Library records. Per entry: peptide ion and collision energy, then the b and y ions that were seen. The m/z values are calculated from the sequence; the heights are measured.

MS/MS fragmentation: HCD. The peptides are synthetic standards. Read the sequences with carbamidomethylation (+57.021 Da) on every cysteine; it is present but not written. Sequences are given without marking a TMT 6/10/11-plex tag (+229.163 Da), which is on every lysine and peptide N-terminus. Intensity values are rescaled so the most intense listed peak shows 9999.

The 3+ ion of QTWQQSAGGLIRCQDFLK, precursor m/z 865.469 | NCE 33
[358.229,6000] b1
[376.276,7997] y1
[459.276,3999] b2
[489.360,1999] y2
[636.428,9999] y3
[645.356,1999] b3
[773.414,1999] b4
[847.466,1999] y13(2+)
[979.989,7997] b15(2+)
[1119.089,1999] y17(2+)

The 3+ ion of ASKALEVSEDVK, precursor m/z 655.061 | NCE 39
[301.207,1300] b1
[373.252,1300] b3(2+)
[376.276,4599] y1
[388.239,700] b2
[408.771,3300] b4(2+)
[465.313,3100] b5(2+)
[475.344,7299] y2
[529.834,9999] b6(2+)
[579.368,2199] b7(2+)
[590.371,2099] y3
[622.884,1100] b8(2+)
[687.406,800] b9(2+)
[719.414,900] y4
[744.919,4899] b10(2+)
[788.472,300] y10(2+)
[794.453,500] b11(2+)
[806.446,3000] y5
[816.534,400] b4
[831.988,600] y11(2+)
[905.514,2900] y6
[929.618,500] b5
[1034.557,800] y7
[1058.661,700] b6
[1147.641,400] y8
[1157.729,300] b7
[1218.678,400] y9
[1488.831,400] b10

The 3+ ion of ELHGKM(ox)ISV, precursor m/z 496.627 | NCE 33
[118.086,667] y1
[205.118,3999] y2
[305.182,8331] b3(2+)
[318.202,667] y3
[333.692,3332] b4(2+)
[359.213,4666] b1
[472.297,9999] b2
[508.792,1000] y7(2+)
[512.321,8665] b5(2+)
[565.334,667] y8(2+)
[585.839,3332] b6(2+)
[609.356,3665] b3
[642.381,1000] b7(2+)
[822.496,333] y5
[879.517,1666] y6

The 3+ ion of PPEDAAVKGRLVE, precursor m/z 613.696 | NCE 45
[148.060,1700] y1
[247.129,900] y2
[327.223,1300] b1
[516.314,600] y4
[550.853,500] y8(2+)
[553.318,1800] b3
[573.336,1800] y5
[586.372,6201] y9(2+)
[633.877,1200] b8(2+)
[643.885,900] y10(2+)
[662.387,1400] b9(2+)
[668.345,9999] b4
[739.382,3100] b5
[756.933,2300] y12(2+)
[810.419,2400] b6
[909.488,700] b7
[930.593,700] y6
[1029.662,600] y7
[1100.699,500] y8
[1171.736,1200] y9
[1286.763,700] y10
[1512.858,1899] y12

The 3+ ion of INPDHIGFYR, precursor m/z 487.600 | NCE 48
[175.119,3899] y1
[338.182,700] y2
[343.254,5600] b1
[403.722,700] b5(2+)
[457.297,9999] b2
[485.251,300] y3
[542.272,4399] y4
[554.350,500] b3
[655.356,1600] y5
[669.377,5097] b4
[792.415,600] y6

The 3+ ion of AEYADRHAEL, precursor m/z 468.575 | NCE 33
[132.102,1800] y1
[261.145,200] y2
[301.207,600] b1
[313.174,200] y5(2+)
[406.206,100] y7(2+)
[430.250,3401] b2
[468.243,5200] b6(2+)
[469.241,1300] y4
[487.738,100] y8(2+)
[536.772,9999] b7(2+)
[572.291,5400] b8(2+)
[593.313,1600] b3
[625.342,200] y5
[636.812,5297] b9(2+)
[664.350,300] b4
[740.369,600] y6
[779.377,1000] b5
[811.406,400] y7
[935.478,300] b6

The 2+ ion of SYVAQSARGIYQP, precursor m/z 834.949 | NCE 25
[116.071,300] y1
[244.129,400] y2
[317.202,500] b1
[407.193,200] y3
[480.266,800] b2
[546.804,400] b8(2+)
[579.334,1100] b3
[631.856,200] b10(2+)
[650.371,500] b4
[713.388,700] b11(2+)
[777.417,9999] b12(2+)
[778.430,3501] b5
[804.436,200] y7
[891.468,300] y8
[1090.564,700] y10
[1092.600,400] b8
[1189.632,400] y11
[1352.696,300] y12
[1425.769,300] b11

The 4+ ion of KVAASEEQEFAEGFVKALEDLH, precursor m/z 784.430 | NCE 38
[156.077,9999] y1
[269.161,2900] y2
[294.218,400] b1(2+)
[343.752,500] b2(2+)
[379.270,1200] b3(2+)
[384.188,700] y3
[414.789,1000] b4(2+)
[458.305,900] b5(2+)
[513.230,500] y4
[522.826,2300] b6(2+)
[527.808,200] y7(2+)
[577.343,200] y8(2+)
[587.348,3601] b7(2+)
[587.428,300] b1
[626.314,300] y5
[650.877,600] y9(2+)
[651.377,4699] b8(2+)
[679.388,300] y10(2+)
[686.497,200] b2
[697.352,500] y6
[715.898,9398] b9(2+)
[743.909,200] y11(2+)
[757.534,300] b3
[779.427,300] y12(2+)
[789.432,3100] b10(2+)
[813.456,400] b16(3+)
[824.951,1600] b11(2+)
[828.571,400] b4
[837.135,400] b17(3+)
[852.962,200] y13(2+)
[874.830,100] b18(3+)
[889.472,1100] b12(2+)
[915.603,200] b5
[917.983,800] b13(2+)
[956.186,700] b20(3+)
[991.517,200] b14(2+)
[1041.051,200] b15(2+)
[1044.645,300] b6
[1054.609,400] y7
[1153.678,200] y8
[1173.688,500] b7
[1219.680,400] b16(2+)
[1301.747,200] b8
[1357.768,200] y10
[1430.789,300] b9
[1433.776,100] b20(2+)

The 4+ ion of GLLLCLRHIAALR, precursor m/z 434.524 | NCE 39
[175.119,4099] y1
[272.184,100] y5(2+)
[287.192,4899] b1
[288.203,900] y2
[340.714,400] y6(2+)
[359.240,1899] y3
[400.276,9999] b2
[418.764,500] y7(2+)
[430.277,4799] y4
[475.306,1200] y8(2+)
[513.360,5600] b3
[528.333,3701] b7(2+)
[543.361,1400] y5
[555.322,3300] y9(2+)
[596.863,600] b8(2+)
[611.864,1500] y10(2+)
[626.444,1300] b4
[668.406,200] y11(2+)
[680.420,1700] y6
[786.474,800] b5
[899.559,400] b6
[1055.660,200] b7

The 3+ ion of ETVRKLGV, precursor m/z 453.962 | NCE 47
[118.086,1300] y1
[175.108,1600] y2
[288.192,100] y3
[358.219,2099] b4(2+)
[359.213,7099] b1
[401.279,600] y5(2+)
[450.813,100] y6(2+)
[460.260,9999] b2
[501.337,1300] y7(2+)
[559.329,2900] b3
[645.450,1100] y4
[715.430,2800] b4